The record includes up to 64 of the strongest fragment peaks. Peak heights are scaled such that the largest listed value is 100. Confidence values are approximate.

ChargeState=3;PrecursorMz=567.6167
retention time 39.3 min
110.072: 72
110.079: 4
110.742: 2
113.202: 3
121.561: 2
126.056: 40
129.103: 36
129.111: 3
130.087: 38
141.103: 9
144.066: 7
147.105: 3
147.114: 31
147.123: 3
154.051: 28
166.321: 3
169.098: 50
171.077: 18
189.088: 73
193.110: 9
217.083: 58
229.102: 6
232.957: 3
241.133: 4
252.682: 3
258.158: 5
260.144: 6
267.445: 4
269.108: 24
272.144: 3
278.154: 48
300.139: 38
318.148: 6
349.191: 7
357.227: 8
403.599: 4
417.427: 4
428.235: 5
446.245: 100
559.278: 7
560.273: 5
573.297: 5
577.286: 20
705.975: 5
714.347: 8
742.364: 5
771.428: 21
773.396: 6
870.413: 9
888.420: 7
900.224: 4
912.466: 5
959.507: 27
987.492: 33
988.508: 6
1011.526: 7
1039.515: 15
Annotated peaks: 147.114 -> y1 +K; 278.154 -> y2 +M; 349.191 -> y3 +A; 446.245 -> y4 +P; 577.286 -> y5 +M; 714.347 -> y6 +H; 217.083 -> b2 +SE; 573.297 -> b5 +VTR; 888.420 -> b8 +PMS; 987.492 -> b9 +V; 129.103 -> y1-H2O; 130.087 -> y1-NH3; 260.144 -> y2-H2O; 428.235 -> y4-H2O; 870.413 -> b8-H2O; 189.088 -> a2; 959.507 -> a9; 141.103 -> int(PA-CO); 169.098 -> int(PA); 229.102 -> int(PM); 258.158 -> int(TR); 269.108 -> int(HM); 300.139 -> int(MPA); 318.148 -> int(MSV); 357.227 -> int(VTR); 110.072 -> imm H
Interpretation: SEVTRPMSVHMPAMK [0.99]
PTMs: none | Chemical formula: C71H121N21O21S3 | Protein: Cerebral dopamine neurotrophic factor (CDNF, Q49AH0) | Taxon: Homo sapiens

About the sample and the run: Source organism: Homo sapiens. The peptide ions were fragmented by HCD.